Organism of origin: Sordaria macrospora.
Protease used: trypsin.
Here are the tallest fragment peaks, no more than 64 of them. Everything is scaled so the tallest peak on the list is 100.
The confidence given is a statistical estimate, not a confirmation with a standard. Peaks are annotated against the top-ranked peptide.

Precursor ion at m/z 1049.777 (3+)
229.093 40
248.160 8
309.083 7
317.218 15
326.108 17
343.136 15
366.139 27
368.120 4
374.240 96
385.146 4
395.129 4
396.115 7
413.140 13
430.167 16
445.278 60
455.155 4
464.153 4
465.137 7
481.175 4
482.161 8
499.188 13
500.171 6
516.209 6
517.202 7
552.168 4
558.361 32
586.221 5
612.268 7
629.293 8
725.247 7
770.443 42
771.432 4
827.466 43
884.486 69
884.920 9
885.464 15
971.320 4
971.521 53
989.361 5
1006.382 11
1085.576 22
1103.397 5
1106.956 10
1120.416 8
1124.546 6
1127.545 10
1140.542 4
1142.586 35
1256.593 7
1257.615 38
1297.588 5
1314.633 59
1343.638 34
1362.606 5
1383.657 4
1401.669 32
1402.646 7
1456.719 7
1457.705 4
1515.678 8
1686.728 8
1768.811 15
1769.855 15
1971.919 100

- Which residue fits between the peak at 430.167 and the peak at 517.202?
  The gap comes to 87.035. The residue that fits is serine (S), residue mass 87.032.

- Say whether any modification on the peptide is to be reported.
  None to report.

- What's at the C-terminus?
  Lysine (K)

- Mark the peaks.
  y3 (317.22); y4 (374.24); y5 (445.28); y6 (558.36); y8 (770.44); y9 (827.47); y10 (884.49); y11 (971.52); y12 (1085.58); y13 (1142.59); b2 (229.09); b3 (343.14); b4 (430.17); b5 (517.20); b10 (1006.38); b11 (1120.42); y16-NH3 (1383.66); b3-NH3 (326.11); b4-NH3 (413.14); b5-H2O (499.19); b5-NH3 (500.17); b6-H2O (586.22); b10-NH3 (989.36); b11-NH3 (1103.40)

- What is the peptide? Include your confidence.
  NNNSSSSSNNNNNNGNNSGNGNSGGPDLAGLGK
Estimated confidence: very strong

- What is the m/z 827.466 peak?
  The signal at m/z 827.466 corresponds to y9, namely the last 9 residues (GPDLAGLGK), charge 1+.

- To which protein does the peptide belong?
  Uncharacterized protein (SMACR_00823, A0A8S9A2A6), residues 354 to 386.

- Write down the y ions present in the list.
  y3, y4, y5, y6, y8, y9, y10, y11, y12 and y13.

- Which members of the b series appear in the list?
  b2, b3, b4, b5, b10 and b11.